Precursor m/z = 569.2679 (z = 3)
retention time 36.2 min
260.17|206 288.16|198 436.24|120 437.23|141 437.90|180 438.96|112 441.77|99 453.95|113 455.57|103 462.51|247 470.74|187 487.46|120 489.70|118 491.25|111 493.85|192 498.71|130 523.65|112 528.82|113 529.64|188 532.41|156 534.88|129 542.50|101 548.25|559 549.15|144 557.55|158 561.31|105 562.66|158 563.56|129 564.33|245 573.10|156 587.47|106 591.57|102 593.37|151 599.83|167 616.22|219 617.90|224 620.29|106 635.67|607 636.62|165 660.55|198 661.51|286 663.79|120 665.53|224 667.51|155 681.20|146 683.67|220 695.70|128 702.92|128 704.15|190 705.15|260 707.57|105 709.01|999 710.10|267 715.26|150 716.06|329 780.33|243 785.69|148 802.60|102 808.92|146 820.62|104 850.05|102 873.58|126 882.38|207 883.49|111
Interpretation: M[Oxidation]EC[Carbamidomethyl]PDALAVESKPSR [99%]
Mods: oxidation on M1 and carbamidomethylation on C3
Formula: C69H116N20O26S2
Error: +0.4 ppm
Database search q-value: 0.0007
From protein: Isoform 3 of Ligand-dependent corepressor (LCOR, Q96JN0-3)
Protein positions: 1332-1346
Taxon: Homo sapiens
Stretches of unproven order: M1-E2, P4-D5, A6-L7, A8-S11, K12-R15
Assignments: 437.23 (b3+ or y8++); 487.46 (y4+); 529.64 (y10++); 635.67 (y12++); 715.26 (y13++); 873.58 (y8+)

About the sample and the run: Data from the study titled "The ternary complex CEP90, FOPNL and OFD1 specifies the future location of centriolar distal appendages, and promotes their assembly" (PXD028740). Derived from Homo sapiens. Conditions of this sample: strain: HEK293 Flp-In T-REx; material: centrosome-nucleus complexes; extract: streptavidin pull-down (BioID). Digestion protease: trypsin. Spectra were recorded on Orbitrap Fusion using CID fragmentation. Fragment m/z values are accurate only to about 0.5.